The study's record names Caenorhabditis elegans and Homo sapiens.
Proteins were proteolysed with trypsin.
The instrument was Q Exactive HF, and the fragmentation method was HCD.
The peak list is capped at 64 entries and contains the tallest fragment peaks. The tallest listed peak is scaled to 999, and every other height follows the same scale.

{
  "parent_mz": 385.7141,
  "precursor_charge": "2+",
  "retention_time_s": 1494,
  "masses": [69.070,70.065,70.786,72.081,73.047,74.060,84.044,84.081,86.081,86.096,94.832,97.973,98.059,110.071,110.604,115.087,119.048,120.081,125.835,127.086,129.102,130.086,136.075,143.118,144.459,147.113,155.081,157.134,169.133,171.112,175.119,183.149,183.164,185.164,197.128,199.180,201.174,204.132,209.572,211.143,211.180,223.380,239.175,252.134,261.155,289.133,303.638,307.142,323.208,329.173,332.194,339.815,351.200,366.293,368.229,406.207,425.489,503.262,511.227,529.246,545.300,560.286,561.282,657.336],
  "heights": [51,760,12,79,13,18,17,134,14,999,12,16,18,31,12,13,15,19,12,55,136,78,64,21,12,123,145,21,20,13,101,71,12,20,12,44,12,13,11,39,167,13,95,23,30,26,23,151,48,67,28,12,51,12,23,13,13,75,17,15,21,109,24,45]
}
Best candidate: IPGPVC[Carbamidomethyl]K
Estimated probability: 0.99
Mods: carbamidomethylation on C6; Elemental formula: C34H59N9O9S; Monoisotopic mass: 769.4156 Da; Mass error: -2.6 ppm; Intensity explained: 74%; Cleavages seen: 6 of 6; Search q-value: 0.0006; Measured neutral mass: 769.414 Da
Assignments:
- imm P, 70.065
- imm V, 72.081
- imm K-NH3, 84.081
- imm L/I, 86.096
- PG-CO internal, 127.086
- y1-H2O, 129.102
- y1-NH3, 130.086
- y1, 147.113
- PG internal, 155.081
- PV-CO internal, 169.133
- a2, 183.149
- PV internal, 197.128
- b2, 211.143
- y4^2+, 252.134
- y2-H2O, 289.133
- y2, 307.142
- y6^2+, 329.173
- PGPV internal, 351.200
- y3, 406.207
- y4, 503.262
- y5, 560.286
- y6, 657.336